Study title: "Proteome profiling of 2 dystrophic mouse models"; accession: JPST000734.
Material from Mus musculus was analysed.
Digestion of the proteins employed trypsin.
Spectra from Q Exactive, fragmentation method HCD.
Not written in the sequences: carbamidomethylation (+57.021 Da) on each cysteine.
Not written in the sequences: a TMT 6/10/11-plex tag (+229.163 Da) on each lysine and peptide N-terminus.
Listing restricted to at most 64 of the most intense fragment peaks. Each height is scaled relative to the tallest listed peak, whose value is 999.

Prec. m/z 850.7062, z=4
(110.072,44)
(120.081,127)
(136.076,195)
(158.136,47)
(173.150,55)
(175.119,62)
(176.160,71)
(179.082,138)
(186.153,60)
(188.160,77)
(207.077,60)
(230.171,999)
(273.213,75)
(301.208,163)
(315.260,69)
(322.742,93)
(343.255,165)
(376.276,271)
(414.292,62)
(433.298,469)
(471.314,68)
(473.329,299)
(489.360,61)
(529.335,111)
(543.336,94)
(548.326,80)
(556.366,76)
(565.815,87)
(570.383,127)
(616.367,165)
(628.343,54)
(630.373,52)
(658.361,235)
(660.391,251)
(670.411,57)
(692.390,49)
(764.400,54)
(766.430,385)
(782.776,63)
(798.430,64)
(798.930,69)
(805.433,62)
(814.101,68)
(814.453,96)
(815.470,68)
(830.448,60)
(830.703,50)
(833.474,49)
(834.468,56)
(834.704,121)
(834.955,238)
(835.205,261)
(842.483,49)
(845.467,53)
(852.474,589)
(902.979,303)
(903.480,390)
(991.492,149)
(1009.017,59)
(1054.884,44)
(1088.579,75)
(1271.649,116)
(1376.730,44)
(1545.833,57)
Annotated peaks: y1+ +K = 376.276 | y2+ +P = 473.329 | y7++ = 692.390 | y9++ +PD = 798.430 | b1+ +A = 301.208 | b2+ +L = 414.292 | b3+ +E = 543.336 | b4+ +D = 658.361 | b5+ +F = 805.433 | b7+ +AD = 991.492 | b11++ = 845.467 | b12++ +D = 902.979 | b14++ +PD = 1009.017 | y3-CH4SO+ = 556.366 | y4-CH4SO+ = 670.411 | y5-CH4SO+ = 833.474 | y7-CH4SO++ = 660.391 | y9-CH4SO++ = 766.430 | a1+ = 273.213 | precursor-CH4SO++++ = 834.704 | imm F = 120.081 | imm Y = 136.076 | whole tag = 230.171 | y9++ M+1 = 798.930 | precursor-CH4SO++++ M+1 = 834.955 | precursor-CH4SO++++ M+2 = 835.205 | b12++ M+1 = 903.480
Best match: ALEDFADNIKNDPDKEYNM[+15.9949]PK [0.99]
Elemental formula: C139[13C]16H243N31[15N]4O47S; Matched intensity: 58%; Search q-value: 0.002; Observed mass: 3398.796 Da; Residues whose order the peaks leave open: A6-D7, N8-N11, P13-D14, K15-M19